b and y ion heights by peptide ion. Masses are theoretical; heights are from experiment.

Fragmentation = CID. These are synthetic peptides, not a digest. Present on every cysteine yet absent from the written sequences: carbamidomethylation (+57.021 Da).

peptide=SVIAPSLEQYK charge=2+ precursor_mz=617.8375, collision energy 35
```
187.108  5 (b2)
300.192  21 (b3)
371.229  27 (b4)
432.727  28 (y7^2+)
438.235  2 (y3)
468.282  8 (b5)
524.787  34 (y9^2+)
567.277  4 (y4)
668.398  2 (b7)
767.393  3 (y6)
797.440  1 (b8)
864.446  100 (y7)
925.499  1 (b9)
935.483  36 (y8)
1048.567  23 (y9)
1088.562  2 (b10)
```

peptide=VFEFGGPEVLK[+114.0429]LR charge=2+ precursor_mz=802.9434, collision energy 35
```
247.144  9 (b2)
288.203  11 (y2)
376.187  16 (b3)
484.798  9 (y7^2+)
513.309  6 (y8^2+)
523.255  6 (b4)
530.341  43 (y3)
541.819  8 (y9^2+)
580.277  6 (b5)
615.354  49 (y10^2+)
637.298  8 (b6)
643.425  73 (y4)
679.875  33 (y11^2+)
715.888  2 (b12^2+)
742.493  19 (y5)
753.409  22 (y12^2+)
863.393  6 (b8)
871.536  4 (y6)
962.462  15 (b9)
968.589  82 (y7)
1025.610  67 (y8)
1075.546  11 (b10)
1082.632  100 (y9)
1229.700  40 (y10)
1317.684  8 (b11)
1358.743  12 (y11)
1430.768  8 (b12)
```

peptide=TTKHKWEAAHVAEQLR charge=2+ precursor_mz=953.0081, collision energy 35
```
288.203  1 (y2)
416.262  9 (y3)
545.304  13 (y4)
562.296  2 (y10^2+)
595.807  6 (b10^2+)
596.352  21 (b5)
616.341  23 (y5)
645.341  4 (b11^2+)
655.336  3 (y11^2+)
715.410  19 (y6)
719.383  11 (y12^2+)
782.431  10 (b6)
787.913  61 (y13^2+)
809.410  3 (b14^2+)
852.469  66 (y7)
865.952  4 (b15^2+)
911.473  39 (b7)
923.506  51 (y8)
982.510  13 (b8)
994.543  36 (y9)
1053.548  31 (b9)
1123.585  46 (y10)
1190.607  13 (b10)
1289.675  21 (b11)
1309.665  100 (y11)
1360.712  6 (b12)
1437.760  36 (y12)
1489.755  4 (b13)
1574.819  11 (y13)
1617.813  1 (b14)
1730.897  2 (b15)
```

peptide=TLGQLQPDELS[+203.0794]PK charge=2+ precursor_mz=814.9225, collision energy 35
```
244.166  3 (y2)
400.219  8 (b4)
513.303  16 (b5)
534.277  6 (y3)
641.362  46 (b6)
647.361  2 (y4)
679.346  2 (y10^2+)
707.857  12 (y11^2+)
738.414  1 (b7)
764.399  1 (y12^2+)
776.404  2 (y5)
853.441  3 (b8)
982.484  2 (b9)
988.483  100 (y7)
1095.568  9 (b10)
1116.542  31 (y8)
1229.626  12 (y9)
1385.679  3 (b11)
1414.706  3 (y11)
```

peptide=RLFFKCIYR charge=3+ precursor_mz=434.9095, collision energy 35
```
175.119  25 (y1)
226.137  3 (y3^2+)
270.192  5 (b2)
282.668  1 (b4^2+)
306.152  37 (y4^2+)
338.182  42 (y2)
346.716  4 (b5^2+)
370.200  12 (y5^2+)
417.261  55 (b3)
426.731  53 (b6^2+)
443.734  4 (y6^2+)
451.266  51 (y3)
483.273  20 (b7^2+)
517.268  7 (y7^2+)
564.329  75 (b4)
573.810  8 (y8^2+)
611.297  100 (y4)
692.424  34 (b5)
739.392  5 (y5)
```

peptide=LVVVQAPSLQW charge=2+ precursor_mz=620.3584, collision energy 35
```
205.097  27 (y1)
213.160  8 (b2)
312.228  19 (b3)
333.156  16 (y2)
411.297  20 (b4)
446.240  7 (y3)
533.272  9 (y4)
539.355  66 (b5)
610.392  54 (b6)
630.325  100 (y5)
701.362  88 (y6)
707.445  5 (b7)
794.477  6 (b8)
829.420  35 (y7)
907.561  19 (b9)
928.489  14 (y8)
1027.557  2 (y9)
1035.620  51 (b10)
1126.625  2 (y10)
```

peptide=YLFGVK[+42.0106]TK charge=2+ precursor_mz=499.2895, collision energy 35
```
248.160  1 (y2)
277.155  34 (b2)
361.216  9 (y6^2+)
417.758  1 (y7^2+)
418.266  10 (y3)
424.223  7 (b3)
481.245  11 (b4)
517.334  4 (y4)
574.356  22 (y5)
580.313  4 (b5)
721.424  100 (y6)
750.419  2 (b6)
834.508  3 (y7)
851.466  2 (b7)
```

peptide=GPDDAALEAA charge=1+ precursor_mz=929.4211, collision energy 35
```
385.135  5 (b4)
456.173  7 (b5)
527.210  9 (b6)
640.294  16 (b7)
769.336  45 (b8)
840.373  100 (b9)
```

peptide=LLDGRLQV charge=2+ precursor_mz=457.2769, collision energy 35
```
227.175  29 (b2)
246.145  1 (y2)
342.202  8 (b3)
344.193  5 (y6^2+)
359.229  1 (y3)
399.224  36 (b4)
400.735  8 (y7^2+)
555.325  3 (b5)
572.352  9 (y5)
668.409  3 (b6)
687.378  100 (y6)
796.468  6 (b7)
800.462  4 (y7)
```

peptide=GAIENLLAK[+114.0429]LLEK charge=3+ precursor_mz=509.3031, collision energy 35
```
242.150  4 (b3)
276.155  2 (y2)
371.193  1 (b4)
372.734  3 (y5^2+)
389.239  3 (y3)
408.253  11 (y6^2+)
464.795  5 (y7^2+)
502.324  3 (y4)
521.337  1 (y8^2+)
569.335  2 (b10^2+)
578.358  12 (y9^2+)
598.320  3 (b6)
642.880  52 (y10^2+)
690.398  5 (b12^2+)
699.422  100 (y11^2+)
744.461  2 (y5)
782.441  1 (b8)
815.499  4 (y6)
928.583  1 (y7)
```

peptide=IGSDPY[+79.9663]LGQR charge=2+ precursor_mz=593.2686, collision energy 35
```
171.113  1 (b2)
258.145  5 (b3)
303.178  1 (y2)
360.199  6 (y3)
373.172  38 (b4)
407.186  44 (y6^2+)
464.700  8 (y7^2+)
473.283  5 (y4)
508.216  7 (y8^2+)
536.727  7 (y9^2+)
713.254  2 (b6)
716.313  3 (y5)
813.365  100 (y6)
826.338  3 (b7)
928.392  9 (y7)
1011.418  1 (b9)
1015.424  3 (y8)
1072.446  5 (y9)
```

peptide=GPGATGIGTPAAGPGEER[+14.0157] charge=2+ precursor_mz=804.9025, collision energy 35
```
283.140  2 (b4)
384.188  2 (b5)
441.209  3 (b6)
447.220  2 (y3)
449.225  3 (y9^2+)
504.241  2 (y4)
554.293  7 (b7)
584.801  1 (y12^2+)
601.294  14 (y5)
611.315  3 (b8)
613.312  2 (y13^2+)
658.315  23 (y6)
663.836  4 (y14^2+)
699.355  10 (y15^2+)
712.362  9 (b9)
727.865  4 (y16^2+)
729.353  18 (y7)
776.392  8 (y17^2+)
800.390  2 (y8)
880.452  2 (b11)
897.442  100 (y9)
951.489  7 (b12)
998.490  16 (y10)
1008.511  3 (b13)
1055.512  75 (y11)
1168.596  8 (y12)
1225.617  16 (y13)
1291.628  3 (b16)
1326.665  7 (y14)
1420.670  4 (b17)
```